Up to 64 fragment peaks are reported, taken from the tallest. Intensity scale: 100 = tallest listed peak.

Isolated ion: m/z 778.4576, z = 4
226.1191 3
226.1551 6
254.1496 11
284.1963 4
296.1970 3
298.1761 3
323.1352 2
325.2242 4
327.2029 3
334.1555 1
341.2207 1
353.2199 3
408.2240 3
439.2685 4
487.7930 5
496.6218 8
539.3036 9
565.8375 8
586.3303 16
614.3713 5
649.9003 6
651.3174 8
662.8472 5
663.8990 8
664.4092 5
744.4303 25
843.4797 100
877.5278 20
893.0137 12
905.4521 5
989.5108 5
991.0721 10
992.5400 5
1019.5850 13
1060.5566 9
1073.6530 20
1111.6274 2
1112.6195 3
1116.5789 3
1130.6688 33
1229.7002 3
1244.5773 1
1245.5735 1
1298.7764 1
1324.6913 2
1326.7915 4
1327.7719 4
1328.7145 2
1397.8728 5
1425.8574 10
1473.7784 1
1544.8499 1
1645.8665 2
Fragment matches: 226.1191 is int(GAP), 254.1496 is int(PVG), 284.1963 is a3, 296.1970 is int(PVV), 298.1761 is int(VPT), 353.2199 is int(VGPV), 439.2685 is b9++, 487.7930 is b10++, 496.6218 is y14+++, 539.3036 is y10++, 565.8375 is b12++, 663.8990 is b14++, 744.4303 is y14++, 843.4797 is y16++, 877.5278 is b9, 893.0137 is y17++, 991.0721 is y19++, 1019.5850 is y20++, 1073.6530 is b11, 1130.6688 is b12, 1229.7002 is y25-NH3++, 1326.7915 is b14, 1397.8728 is a15, 1425.8574 is b15
Peptide: TPLGPR(me)VAAPVGPVVPTPTVLPMGAPVPRPR
Confidence: less likely
Competing matches: nothing close

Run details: Sample species: Mus musculus. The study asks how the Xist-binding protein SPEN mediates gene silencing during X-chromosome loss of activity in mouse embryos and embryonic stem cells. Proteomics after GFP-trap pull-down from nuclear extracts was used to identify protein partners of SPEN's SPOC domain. Sample details: material: nuclear extract; extract: GFP-trap immunoprecipitate. Peptides were produced with trypsin as the protease. The measurements used Q Exactive HF-X as the mass spectrometer and HCD for fragmentation.